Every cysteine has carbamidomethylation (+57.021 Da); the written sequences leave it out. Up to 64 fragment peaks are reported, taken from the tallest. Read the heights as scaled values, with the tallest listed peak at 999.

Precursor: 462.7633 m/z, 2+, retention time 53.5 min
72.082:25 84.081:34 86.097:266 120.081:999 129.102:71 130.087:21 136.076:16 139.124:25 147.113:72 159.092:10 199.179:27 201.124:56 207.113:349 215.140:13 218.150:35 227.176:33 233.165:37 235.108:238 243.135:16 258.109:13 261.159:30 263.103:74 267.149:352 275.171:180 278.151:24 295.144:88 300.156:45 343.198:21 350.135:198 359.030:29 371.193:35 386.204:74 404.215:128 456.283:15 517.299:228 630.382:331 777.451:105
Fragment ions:
* 120.081 = immonium F
* 267.149 = a2+
* 630.382 = y6+
* 86.097 = immonium L/I
* 517.299 = y5+
* 275.171 = y3+
* 404.215 = y4+
* 777.451 = y7+
* 295.144 = b2+
* 386.204 = y4-H2O+
* 147.113 = y1+
* 129.102 = y1-H2O+
* 201.124 = y2-NH3+
* 300.156 = int LEG
* 233.165 = int FI-CO
* 218.150 = y2+
* 371.193 = int LEGA
* 84.081 = immonium K-NH3
* 227.176 = int IL
* 261.159 = int FI
* 199.179 = int IL-CO
* 130.087 = y1-NH3+
* 243.135 = int LE
* 215.140 = int LE-CO
* 258.109 = int EGA
Interpretation: FFILEGAK
Confidence: firm
Could also be: -
Molecular formula: C46H69N9O11
Calculated mass: 923.5117 Da
Error: +0.4 ppm
Bonds covered: 7 of 7
Source protein: CpXC domain-containing protein (FUT82_12245, A0A0B7GRJ7)
Observed mass: 923.512 Da
Order not shown by the fragments: none

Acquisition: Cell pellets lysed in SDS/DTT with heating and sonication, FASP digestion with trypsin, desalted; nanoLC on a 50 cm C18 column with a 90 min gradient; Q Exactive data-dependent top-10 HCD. Experimental condition: organism: Treponema phagedenis; material: cell pellet. The digestion used trypsin. Spectra from Q Exactive.